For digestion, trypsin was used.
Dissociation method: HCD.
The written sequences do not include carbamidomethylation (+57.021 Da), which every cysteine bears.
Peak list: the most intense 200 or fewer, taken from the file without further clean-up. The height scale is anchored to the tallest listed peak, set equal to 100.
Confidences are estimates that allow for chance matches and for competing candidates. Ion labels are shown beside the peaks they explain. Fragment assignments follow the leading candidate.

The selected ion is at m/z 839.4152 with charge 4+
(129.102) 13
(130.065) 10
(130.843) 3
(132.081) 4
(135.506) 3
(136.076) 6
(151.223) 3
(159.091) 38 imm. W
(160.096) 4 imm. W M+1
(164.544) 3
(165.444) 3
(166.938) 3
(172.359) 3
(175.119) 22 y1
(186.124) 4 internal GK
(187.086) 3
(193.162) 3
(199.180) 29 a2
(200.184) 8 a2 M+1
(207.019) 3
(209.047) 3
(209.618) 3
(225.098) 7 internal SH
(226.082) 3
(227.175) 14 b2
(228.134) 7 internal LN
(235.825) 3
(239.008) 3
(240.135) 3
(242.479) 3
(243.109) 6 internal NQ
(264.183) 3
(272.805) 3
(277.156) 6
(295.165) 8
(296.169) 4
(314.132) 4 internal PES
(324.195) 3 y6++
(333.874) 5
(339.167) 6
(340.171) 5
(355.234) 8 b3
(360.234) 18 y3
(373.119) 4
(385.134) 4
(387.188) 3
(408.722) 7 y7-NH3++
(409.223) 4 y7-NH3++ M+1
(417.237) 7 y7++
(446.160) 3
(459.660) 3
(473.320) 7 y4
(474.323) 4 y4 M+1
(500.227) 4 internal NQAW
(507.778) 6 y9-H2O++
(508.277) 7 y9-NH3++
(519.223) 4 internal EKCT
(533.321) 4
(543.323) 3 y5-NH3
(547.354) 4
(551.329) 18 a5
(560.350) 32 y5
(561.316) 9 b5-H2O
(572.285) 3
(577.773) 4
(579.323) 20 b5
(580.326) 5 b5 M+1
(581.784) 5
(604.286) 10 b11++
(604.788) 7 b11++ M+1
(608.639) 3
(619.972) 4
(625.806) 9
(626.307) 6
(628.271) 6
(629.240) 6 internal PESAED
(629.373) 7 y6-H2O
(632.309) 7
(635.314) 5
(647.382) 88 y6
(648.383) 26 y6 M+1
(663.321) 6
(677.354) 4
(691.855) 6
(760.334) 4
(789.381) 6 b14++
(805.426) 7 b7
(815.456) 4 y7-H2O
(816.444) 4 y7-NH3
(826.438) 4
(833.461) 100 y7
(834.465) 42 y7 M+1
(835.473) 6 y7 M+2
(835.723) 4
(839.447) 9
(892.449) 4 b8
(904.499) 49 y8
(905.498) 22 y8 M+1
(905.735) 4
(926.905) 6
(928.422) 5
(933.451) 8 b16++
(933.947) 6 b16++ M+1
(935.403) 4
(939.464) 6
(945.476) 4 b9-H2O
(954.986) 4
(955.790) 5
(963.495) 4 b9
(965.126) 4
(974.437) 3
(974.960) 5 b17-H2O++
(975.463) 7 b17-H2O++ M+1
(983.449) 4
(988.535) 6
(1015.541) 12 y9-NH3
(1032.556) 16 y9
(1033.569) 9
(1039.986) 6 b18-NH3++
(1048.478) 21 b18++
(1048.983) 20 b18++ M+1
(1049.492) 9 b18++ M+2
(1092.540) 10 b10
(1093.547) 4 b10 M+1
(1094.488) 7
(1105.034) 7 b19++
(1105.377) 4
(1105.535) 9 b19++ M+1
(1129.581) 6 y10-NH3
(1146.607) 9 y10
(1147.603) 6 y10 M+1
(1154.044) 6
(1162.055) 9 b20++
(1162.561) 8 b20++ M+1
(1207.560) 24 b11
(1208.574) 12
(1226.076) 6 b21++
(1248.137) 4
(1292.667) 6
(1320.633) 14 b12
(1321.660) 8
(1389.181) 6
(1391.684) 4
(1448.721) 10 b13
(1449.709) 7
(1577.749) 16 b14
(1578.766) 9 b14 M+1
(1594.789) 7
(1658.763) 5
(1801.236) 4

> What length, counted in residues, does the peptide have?
Number of residues: 29.

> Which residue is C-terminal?
Arginine, i.e. R.

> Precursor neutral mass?
By the relation M = (m/z − 1.00728) × 4, M is 3353.632 Da.

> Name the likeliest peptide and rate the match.
LIQSHPESAEDLQEKCTELNQAWSSLGKR
Confidence: 0.99

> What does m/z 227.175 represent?
Identity of m/z 227.175: b2 - the first 2 residues (LI), charge 1+.